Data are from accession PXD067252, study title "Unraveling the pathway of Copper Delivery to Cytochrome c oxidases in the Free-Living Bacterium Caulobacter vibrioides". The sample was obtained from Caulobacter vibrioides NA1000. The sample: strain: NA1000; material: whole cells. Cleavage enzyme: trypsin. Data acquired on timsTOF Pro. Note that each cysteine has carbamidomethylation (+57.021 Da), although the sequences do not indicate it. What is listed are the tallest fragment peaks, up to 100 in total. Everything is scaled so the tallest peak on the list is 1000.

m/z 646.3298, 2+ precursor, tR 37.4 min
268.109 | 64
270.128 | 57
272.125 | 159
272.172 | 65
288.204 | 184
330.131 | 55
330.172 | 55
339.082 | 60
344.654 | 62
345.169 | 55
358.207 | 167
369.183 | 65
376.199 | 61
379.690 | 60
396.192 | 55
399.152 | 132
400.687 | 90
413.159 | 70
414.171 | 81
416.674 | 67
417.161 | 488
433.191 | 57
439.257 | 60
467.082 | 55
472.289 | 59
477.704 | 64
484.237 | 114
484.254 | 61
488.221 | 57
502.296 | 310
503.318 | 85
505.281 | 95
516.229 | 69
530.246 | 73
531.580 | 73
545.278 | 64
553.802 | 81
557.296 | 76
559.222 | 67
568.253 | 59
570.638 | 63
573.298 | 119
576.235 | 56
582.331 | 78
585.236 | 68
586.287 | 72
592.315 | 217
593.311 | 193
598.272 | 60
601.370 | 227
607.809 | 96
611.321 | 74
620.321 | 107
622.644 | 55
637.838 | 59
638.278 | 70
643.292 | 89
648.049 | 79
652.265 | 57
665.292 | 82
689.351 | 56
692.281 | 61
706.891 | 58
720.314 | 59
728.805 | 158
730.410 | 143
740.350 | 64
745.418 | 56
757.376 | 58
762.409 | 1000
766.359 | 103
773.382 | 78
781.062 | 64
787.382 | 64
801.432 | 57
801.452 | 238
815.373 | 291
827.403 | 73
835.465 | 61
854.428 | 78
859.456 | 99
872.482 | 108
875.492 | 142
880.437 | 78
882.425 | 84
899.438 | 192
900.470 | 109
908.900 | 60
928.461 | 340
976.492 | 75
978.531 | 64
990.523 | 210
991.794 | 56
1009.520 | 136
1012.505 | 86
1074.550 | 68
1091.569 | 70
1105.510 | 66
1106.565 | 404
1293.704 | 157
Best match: SVDDIGISFPGGK
Estimated confidence: 0.99
Formula: C57H90N14O20
Calculated mass: 1290.6456 Da
Share of listed intensity explained: 24%
Bond coverage: 6 of 12
Source protein: ABC transporter substrate-binding protein (CCNA_01909, A0A0H3C925)
Position in protein: 332-344
Observed mass: 1290.645 Da
Residues whose order the peaks leave open: S1-D3, G6-I7, P10-K13
What each peak is:
mz,ion
330.13,VDD internal
358.21,y4
399.15,b4-H2O
417.16,b4
505.28,y5
530.25,b5
592.32,y6
762.41,y8
787.38,b8
875.49,y9
990.52,y10